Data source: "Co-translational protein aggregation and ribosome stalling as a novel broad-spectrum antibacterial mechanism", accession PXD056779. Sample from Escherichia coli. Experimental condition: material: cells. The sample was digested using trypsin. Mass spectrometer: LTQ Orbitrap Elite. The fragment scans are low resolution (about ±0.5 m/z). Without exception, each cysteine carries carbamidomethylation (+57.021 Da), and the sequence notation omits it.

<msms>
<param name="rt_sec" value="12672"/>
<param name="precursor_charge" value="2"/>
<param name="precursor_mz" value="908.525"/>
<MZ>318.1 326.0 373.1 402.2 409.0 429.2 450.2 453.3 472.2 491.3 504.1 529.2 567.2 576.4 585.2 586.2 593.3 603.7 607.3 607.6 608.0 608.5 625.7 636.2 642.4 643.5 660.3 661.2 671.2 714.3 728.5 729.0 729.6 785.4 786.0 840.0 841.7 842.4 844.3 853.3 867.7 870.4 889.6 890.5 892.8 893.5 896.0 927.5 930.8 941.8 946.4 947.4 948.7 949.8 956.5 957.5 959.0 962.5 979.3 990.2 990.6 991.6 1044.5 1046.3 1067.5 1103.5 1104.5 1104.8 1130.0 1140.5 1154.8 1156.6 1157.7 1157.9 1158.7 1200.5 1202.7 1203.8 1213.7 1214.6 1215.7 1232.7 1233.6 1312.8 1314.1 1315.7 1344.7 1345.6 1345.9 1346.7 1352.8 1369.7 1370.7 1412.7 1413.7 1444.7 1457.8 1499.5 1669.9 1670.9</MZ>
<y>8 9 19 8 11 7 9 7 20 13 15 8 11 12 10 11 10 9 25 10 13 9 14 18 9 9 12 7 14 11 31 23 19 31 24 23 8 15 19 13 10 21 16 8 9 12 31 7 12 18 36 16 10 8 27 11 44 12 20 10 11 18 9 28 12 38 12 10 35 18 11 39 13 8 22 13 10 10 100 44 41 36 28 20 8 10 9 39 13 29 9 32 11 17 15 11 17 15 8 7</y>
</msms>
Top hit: VFISGVGPIGCLIVSAVK 99%
Modifications: only the fixed ones
Calculated monoisotopic mass: 1815.0328 Da
Intensity explained: 32%
Backbone bonds with an ion: 11 of 17
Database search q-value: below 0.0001
From protein: L-idonate 5-dehydrogenase (NAD(P)(+)) (idnD, P39346)
Precursor neutral mass: 1815.035 Da
Annotation:
1213.7 → y12
1214.6 → y12 isotope
1156.6 → y11
946.4 → y9
1369.7 → y14
785.4 → y16²⁺
607.3 → y12²⁺
729.0 → y15²⁺
870.4 → b9
1312.8 → y13
1412.7 → b14
889.6 → y8
947.4 → y9 isotope
504.1 → b5
1413.7 → b14 isotope
1200.5 → b12
1157.7 → y11 isotope
660.3 → b7
1370.7 → y14 isotope
585.2 → b6-H2O
642.4 → b7-H2O
890.5 → y8 isotope
1669.9 → b17
927.5 → b10
429.2 → b4-H2O
1670.9 → b17 isotope